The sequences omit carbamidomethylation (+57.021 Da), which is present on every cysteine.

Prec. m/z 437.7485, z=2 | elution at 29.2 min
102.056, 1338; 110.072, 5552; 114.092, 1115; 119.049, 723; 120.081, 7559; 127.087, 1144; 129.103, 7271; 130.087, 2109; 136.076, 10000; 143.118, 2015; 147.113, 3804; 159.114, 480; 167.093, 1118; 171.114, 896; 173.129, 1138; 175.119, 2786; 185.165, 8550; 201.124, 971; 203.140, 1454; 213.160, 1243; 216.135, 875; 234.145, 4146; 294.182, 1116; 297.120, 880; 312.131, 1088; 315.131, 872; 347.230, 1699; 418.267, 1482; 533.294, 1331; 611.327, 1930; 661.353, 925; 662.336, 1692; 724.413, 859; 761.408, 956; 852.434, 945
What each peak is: 147.113 = y1+ +K | 234.145 = y2+ +S | 347.230 = y3+ +L | 418.267 = y4+ +A | 533.294 = y5+ +N[Deamidated] | 662.336 = y6+ +E | 761.408 = y7+ +V | 213.160 = b2+ +LV | 129.103 = y1-H2O+ | 130.087 = y1-NH3+ | 216.135 = y2-H2O+ | 201.124 = y4-NH3++ | 185.165 = a2+ | 102.056 = E immonium
ID: LVEN[Deamidated]ALSK (prob. 99%)
Modifications: deamidation on N4
Elemental formula: C38H67N9O14
Calculated monoisotopic mass: 873.4807 Da
Share of listed intensity explained: 46%
Bonds covered: 7 of 7
Neutral mass: 873.482 Da

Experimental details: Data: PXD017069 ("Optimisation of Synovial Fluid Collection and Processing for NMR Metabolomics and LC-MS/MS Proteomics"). This sample is of Equus caballus origin. The sample: material: synovial fluid; digestion: Lys-C then trypsin. Proteins were digested with trypsin. Tandem mass spectra were obtained on Q Exactive.